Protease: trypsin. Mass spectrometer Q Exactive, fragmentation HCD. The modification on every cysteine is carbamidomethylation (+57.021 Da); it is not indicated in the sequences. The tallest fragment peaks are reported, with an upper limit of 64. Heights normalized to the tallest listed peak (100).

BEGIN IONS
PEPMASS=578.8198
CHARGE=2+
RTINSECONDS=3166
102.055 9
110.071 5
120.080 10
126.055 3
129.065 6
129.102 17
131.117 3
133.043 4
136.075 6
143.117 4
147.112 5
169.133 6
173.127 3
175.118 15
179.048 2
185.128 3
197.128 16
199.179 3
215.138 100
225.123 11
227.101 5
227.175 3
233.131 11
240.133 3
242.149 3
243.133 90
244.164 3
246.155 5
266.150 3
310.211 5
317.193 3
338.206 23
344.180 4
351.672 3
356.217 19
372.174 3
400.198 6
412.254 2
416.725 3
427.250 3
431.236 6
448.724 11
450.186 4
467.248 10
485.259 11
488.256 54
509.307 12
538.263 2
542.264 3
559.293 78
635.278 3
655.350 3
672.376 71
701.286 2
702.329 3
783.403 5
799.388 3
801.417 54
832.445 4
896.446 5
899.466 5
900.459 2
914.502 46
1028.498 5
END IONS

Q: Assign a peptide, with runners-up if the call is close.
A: EILELAGNAAR
Probability: 99%

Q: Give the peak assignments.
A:
  175.118 y_1
  246.155 y_2
  317.193 y_3
  431.236 y_4
  488.256 y_5
  559.293 y_6
  672.376 y_7
  801.417 y_8
  914.502 y_9
  243.133 b_2
  356.217 b_3
  485.259 b_4
  542.264 y_6-17
  655.350 y_7-17
  783.403 y_8-18
  225.123 b_2-18
  338.206 b_3-18
  467.248 b_4-18
  102.055 a_1
  215.138 a_2
  129.065 int. AG
  185.128 int. LA
  199.179 int. IL-28
  227.175 int. IL
  242.149 int. LAG